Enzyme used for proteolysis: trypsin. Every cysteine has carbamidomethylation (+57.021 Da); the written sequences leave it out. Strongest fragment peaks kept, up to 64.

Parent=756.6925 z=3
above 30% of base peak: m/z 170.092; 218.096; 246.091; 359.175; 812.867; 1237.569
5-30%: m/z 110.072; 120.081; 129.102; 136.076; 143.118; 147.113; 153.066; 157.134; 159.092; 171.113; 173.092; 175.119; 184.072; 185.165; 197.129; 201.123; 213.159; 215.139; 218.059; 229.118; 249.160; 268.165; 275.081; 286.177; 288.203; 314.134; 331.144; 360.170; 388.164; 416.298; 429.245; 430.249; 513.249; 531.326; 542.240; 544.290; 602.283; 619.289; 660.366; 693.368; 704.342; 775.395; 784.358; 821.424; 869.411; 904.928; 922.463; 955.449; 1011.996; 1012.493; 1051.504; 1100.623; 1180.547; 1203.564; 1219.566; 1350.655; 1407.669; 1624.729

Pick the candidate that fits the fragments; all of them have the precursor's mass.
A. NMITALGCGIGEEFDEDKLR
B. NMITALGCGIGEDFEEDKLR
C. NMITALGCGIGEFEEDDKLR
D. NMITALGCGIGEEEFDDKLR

(A)

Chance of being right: 0.99
Matched peaks:
ion	m/z
y_1	175.119
y_2	288.203
y_3	416.298
y_4	531.326
y_5	660.366
y_6	775.395
y_7	922.463
y_8	1051.504
y_9	1180.547
y_10	1237.569
y_10^2	619.289
y_11	1350.655
y_12	1407.669
y_12^2	704.342
y_13^2	784.358
y_14	1624.729
y_14^2	812.867
y_15^2	869.411
y_16^2	904.928
y_17^2	955.449
y_18^2	1011.996
b_2	246.091
b_3	359.175
y_10-H2O	1219.566
b_5-H2O	513.249
a_2	218.096
int(LG-CO)	143.118
int(LG)	171.113
int(TA)	173.092
int(IT-H2O)	197.129
int(IT)	215.139
int(GC)	218.059
int(ITA-H2O)	268.165
int(GCG)	275.081
int(ITA)	286.177
int(LGC)	331.144
int(LGCG)	388.164
immonium F	120.081
y_18^2 M+1	1012.493